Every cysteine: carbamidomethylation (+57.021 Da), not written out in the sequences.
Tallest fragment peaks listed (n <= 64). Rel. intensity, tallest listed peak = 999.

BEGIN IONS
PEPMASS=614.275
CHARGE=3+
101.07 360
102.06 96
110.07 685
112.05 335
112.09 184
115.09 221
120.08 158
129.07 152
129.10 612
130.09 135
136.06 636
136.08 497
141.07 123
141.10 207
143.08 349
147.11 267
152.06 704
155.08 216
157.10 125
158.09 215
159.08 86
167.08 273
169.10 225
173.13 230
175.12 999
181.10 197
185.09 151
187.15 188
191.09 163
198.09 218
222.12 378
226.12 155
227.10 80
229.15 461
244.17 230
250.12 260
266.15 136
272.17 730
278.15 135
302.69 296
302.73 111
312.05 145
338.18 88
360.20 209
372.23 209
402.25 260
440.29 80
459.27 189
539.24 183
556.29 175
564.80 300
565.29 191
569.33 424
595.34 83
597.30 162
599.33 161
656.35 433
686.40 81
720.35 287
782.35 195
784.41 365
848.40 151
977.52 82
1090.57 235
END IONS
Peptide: SMTNT[+79.9663]PPALGAGGM[+15.9949]VNAR [0.55] or S[+79.9663]MTNTPPALGAGGM[+15.9949]VNAR [0.25] or SMT[+79.9663]NTPPALGAGGM[+15.9949]VNAR [0.10]
Too few site-determining ions to place the modification firmly.
From protein: Chitin synthase A (NCU04350, Q7RX26) | Protein positions: 1709-1726 | Organism: Neurospora crassa | Measured neutral mass: 1839.803 Da
Assignments, assuming the first: [(175.12, "y1"), (360.20, "y3"), (459.27, "y4"), (720.35, "y7"), (848.40, "y9"), (565.29, "y12++"), (158.09, "y1-NH3"), (599.33, "y6-CH4SO"), (656.35, "y7-CH4SO"), (782.35, "b8-H3PO4"), (191.09, "a2"), (112.09, "immonium R-NH3")]

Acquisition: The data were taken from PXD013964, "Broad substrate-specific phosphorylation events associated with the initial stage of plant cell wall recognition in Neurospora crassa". The sample derives from Neurospora crassa. Recorded for this sample: strain: FGSC 2489; genotype: wild type; medium: Vogel's salts, pre-grown on 2% sucrose; treatment: glucomannodextrins; dose: 2 mM; time: 2 minute; extract: IMAC phosphopeptide enrichment. Cleavage enzyme: trypsin. Run on Q Exactive.